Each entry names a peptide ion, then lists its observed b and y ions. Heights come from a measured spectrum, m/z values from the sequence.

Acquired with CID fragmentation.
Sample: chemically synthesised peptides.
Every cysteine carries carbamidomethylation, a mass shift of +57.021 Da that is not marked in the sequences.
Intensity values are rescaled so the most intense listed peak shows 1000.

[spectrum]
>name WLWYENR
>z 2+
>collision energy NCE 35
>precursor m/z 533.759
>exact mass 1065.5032
289.162[40] [y2]
300.171[290] [b2]
384.177[30] [y5 2+]
418.204[60] [y3]
440.719[50] [y6 2+]
486.250[140] [b3]
581.268[290] [y4]
649.313[20] [b4]
767.347[1000] [y5]
778.356[20] [b5]
880.431[40] [y6]

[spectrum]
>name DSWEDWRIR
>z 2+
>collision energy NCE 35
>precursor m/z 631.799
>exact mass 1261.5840
288.203[20] [y2]
315.695[290] [y4 2+]
373.209[40] [y5 2+]
389.146[10] [b3]
437.730[20] [y6 2+]
518.188[20] [b4]
530.770[40] [y7 2+]
574.286[1000] [y8 2+]
745.410[20] [y5]
874.453[10] [y6]
975.396[30] [b7]
1060.532[10] [y7]
1088.480[40] [b8]

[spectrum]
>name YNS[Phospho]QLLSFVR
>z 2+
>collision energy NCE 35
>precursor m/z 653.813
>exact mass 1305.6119
274.187[80] [y2]
278.114[150] [b2]
311.190[30] [y5 2+]
421.256[310] [y3]
431.761[10] [y7 2+]
445.112[50] [b3]
508.288[1000] [y4]
572.282[50] [y9 2+]
573.170[30] [b4]
621.372[590] [y5]
686.255[60] [b5]
734.456[230] [y6]
799.339[30] [b6]
862.515[130] [y7]
886.371[20] [b7]
1029.513[150] [y8]
1033.439[10] [b8]
1132.507[30] [b9]
1143.556[10] [y9]

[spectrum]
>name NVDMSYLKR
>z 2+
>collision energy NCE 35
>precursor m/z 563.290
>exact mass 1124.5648
175.119[62] [y1]
214.119[113] [b2]
303.214[52] [y2]
329.146[144] [b3]
333.700[62] [y5 2+]
399.221[155] [y6 2+]
416.298[113] [y3]
456.734[577] [y7 2+]
460.186[52] [b4]
476.234[62] [b8 2+]
506.268[536] [y8 2+]
547.218[186] [b5]
579.361[103] [y4]
666.393[320] [y5]
710.281[62] [b6]
797.434[351] [y6]
823.365[41] [b7]
912.461[1000] [y7]
951.460[31] [b8]
1011.529[62] [y8]

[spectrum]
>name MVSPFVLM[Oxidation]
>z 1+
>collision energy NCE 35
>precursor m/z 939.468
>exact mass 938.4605
279.137[20] [y2]
378.206[20] [y3]
562.269[160] [b5]
622.327[1000] [y5]
661.338[670] [b6]
709.359[570] [y6]
774.422[720] [b7]
808.427[20] [y7]

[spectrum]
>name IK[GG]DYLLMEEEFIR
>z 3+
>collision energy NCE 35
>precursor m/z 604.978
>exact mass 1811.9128
175.119[80] [y1]
218.139[10] [y3 2+]
282.661[10] [y4 2+]
288.203[400] [y2]
347.182[70] [y5 2+]
356.229[50] [b2]
374.205[110] [b5 2+]
411.703[190] [y6 2+]
430.747[280] [b6 2+]
435.271[640] [y3]
471.256[50] [b3]
477.223[980] [y7 2+]
496.268[390] [b7 2+]
533.766[280] [y8 2+]
560.789[990] [b8 2+]
564.314[720] [y4]
590.308[130] [y9 2+]
625.310[500] [b9 2+]
634.320[190] [b4]
671.839[50] [y10 2+]
689.832[690] [b10 2+]
693.357[820] [y5]
729.353[70] [y11 2+]
747.404[630] [b5]
763.366[650] [b11 2+]
819.908[360] [b12 2+]
822.399[800] [y6]
850.422[50] [y12 2+]
860.488[1000] [b6]
953.440[340] [y7]
991.528[280] [b7]
1066.524[20] [y8]
1120.571[60] [b8]

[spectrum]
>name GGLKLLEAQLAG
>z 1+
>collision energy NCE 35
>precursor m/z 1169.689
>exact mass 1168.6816
469.313[20] [b5]
582.397[90] [b6]
711.440[110] [b7]
782.477[130] [b8]
910.536[200] [b9]
942.562[20] [y9]
1023.620[790] [b10]
1094.657[1000] [b11]

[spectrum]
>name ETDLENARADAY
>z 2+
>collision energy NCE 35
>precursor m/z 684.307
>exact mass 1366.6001
231.098[27] [b2]
253.118[137] [y2]
346.124[55] [b3]
368.145[14] [y3]
390.685[27] [y7 2+]
439.182[137] [y4]
455.207[27] [y8 2+]
459.209[68] [b4]
465.220[27] [b8 2+]
500.738[41] [b9 2+]
511.749[68] [y9 2+]
558.252[370] [b10 2+]
569.262[151] [y10 2+]
588.251[96] [b5]
593.770[918] [b11 2+]
595.283[288] [y5]
619.786[55] [y11 2+]
666.321[1000] [y6]
702.294[27] [b6]
773.331[68] [b7]
780.363[479] [y7]
909.406[315] [y8]
929.432[151] [b8]
1000.469[55] [b9]
1022.490[82] [y9]
1115.496[178] [b10]
1137.517[96] [y10]
1186.533[96] [b11]

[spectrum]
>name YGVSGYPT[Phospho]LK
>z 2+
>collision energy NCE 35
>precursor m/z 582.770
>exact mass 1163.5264
221.092[280] [b2]
260.197[110] [y2]
320.160[290] [b3]
351.167[60] [y5 2+]
379.678[60] [y6 2+]
407.193[150] [b4]
423.194[20] [y7 2+]
441.211[100] [y3]
464.214[140] [b5]
472.728[140] [y8 2+]
501.239[150] [y9 2+]
538.264[670] [y4]
627.277[310] [b6]
701.327[170] [y5]
724.330[180] [b7]
758.348[520] [y6]
845.380[1000] [y7]
905.344[100] [b8]
944.449[100] [y8]
1001.470[160] [y9]
1018.428[120] [b9]

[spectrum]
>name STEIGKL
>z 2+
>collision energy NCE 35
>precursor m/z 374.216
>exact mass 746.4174
132.102[70] [y1]
189.087[390] [b2]
260.197[30] [y2]
280.176[20] [y5 2+]
308.669[40] [b6 2+]
317.218[310] [y3]
318.130[170] [b3]
330.700[40] [y6 2+]
430.302[380] [y4]
431.214[230] [b4]
488.235[30] [b5]
559.345[1000] [y5]
616.330[160] [b6]
660.393[10] [y6]

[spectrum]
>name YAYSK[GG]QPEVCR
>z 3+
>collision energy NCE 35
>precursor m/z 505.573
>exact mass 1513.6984
235.108[150] [b2]
330.660[440] [y5 2+]
335.150[30] [y2]
394.690[20] [y6 2+]
398.171[50] [b3]
428.203[180] [b6 2+]
434.218[90] [y3]
476.730[20] [b7 2+]
485.203[50] [b4]
515.759[30] [y7 2+]
541.251[20] [b8 2+]
559.275[170] [y8 2+]
563.261[40] [y4]
640.806[1000] [y9 2+]
660.313[480] [y5]
676.325[100] [y10 2+]
727.341[30] [b5]
788.372[10] [y6]
855.400[140] [b6]

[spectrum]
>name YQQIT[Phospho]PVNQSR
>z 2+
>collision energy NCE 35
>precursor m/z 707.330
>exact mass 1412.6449
262.151[140] [y2]
292.129[440] [b2]
390.210[260] [y3]
420.188[570] [b3]
441.197[70] [y7 2+]
497.740[40] [y8 2+]
504.252[640] [y4]
533.272[600] [b4]
561.769[290] [y9 2+]
603.321[70] [y5]
625.798[80] [y10 2+]
700.374[1000] [y6]
714.286[10] [b5]
811.339[10] [b6]
881.388[880] [y7]
910.407[110] [b7]
994.472[510] [y8]
1024.450[90] [b8]
1122.530[70] [y9]
1152.509[80] [b9]
1239.541[20] [b10]

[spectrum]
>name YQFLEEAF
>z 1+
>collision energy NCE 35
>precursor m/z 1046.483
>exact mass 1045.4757
439.198[60] [b3]
495.209[20] [y4]
552.282[70] [b4]
608.293[30] [y5]
681.324[130] [b5]
755.361[120] [y6]
810.367[330] [b6]
881.404[1000] [b7]
883.420[10] [y7]